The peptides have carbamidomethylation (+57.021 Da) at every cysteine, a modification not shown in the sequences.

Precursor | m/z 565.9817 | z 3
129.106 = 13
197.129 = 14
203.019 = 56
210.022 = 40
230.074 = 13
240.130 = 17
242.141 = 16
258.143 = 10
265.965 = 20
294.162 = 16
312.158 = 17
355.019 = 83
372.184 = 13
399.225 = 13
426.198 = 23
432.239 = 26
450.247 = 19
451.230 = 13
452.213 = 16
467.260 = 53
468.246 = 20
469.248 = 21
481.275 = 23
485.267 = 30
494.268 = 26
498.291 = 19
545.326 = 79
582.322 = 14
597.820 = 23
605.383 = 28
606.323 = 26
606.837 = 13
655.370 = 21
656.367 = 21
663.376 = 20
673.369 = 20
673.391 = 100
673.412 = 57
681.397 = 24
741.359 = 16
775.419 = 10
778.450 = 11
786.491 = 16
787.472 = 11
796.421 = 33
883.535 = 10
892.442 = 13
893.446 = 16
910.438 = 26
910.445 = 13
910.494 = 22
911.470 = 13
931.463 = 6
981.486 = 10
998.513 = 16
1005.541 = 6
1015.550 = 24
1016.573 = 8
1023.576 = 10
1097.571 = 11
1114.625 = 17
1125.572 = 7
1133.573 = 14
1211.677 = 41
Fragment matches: y4+ at 432.239; y5+ at 545.326; y6+ at 673.391; y9+ at 1015.550; y10+ at 1114.625; y11+ at 1211.677; b2+ at 258.143; b3+ at 372.184; b4+ at 485.267; b5+ at 582.322; b6+ at 681.397; b7+ at 796.421; b8+ at 910.445; b14++ at 775.419; y6-H2O+ at 655.370; y6-NH3+ at 656.367; y9-NH3+ at 998.513; y10-NH3+ at 1097.571; y11-NH3++ at 597.820; b2-H2O+ at 240.130; b4-H2O+ at 467.260; b4-NH3+ at 468.246; b6-H2O+ at 663.376; b8-H2O+ at 892.442; b8-NH3+ at 893.446; b9-H2O+ at 1005.541; b10-H2O+ at 1133.573; int. PV at 197.129; int. IEGV at 399.225; int. PVDN at 426.198
Putative IDs:
1. EKNIPVDNIQIEGVK, firm
Chemical formula: C74H126N20O25
Monoisotopic mass: 1694.9203 Da
Intensity explained: 51%
Cleavages seen: 11 of 14
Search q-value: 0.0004
Precursor neutral mass: 1694.923 Da
Stretches of unproven order: E1-K2, E12-V14

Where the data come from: The digest was prepared with trypsin.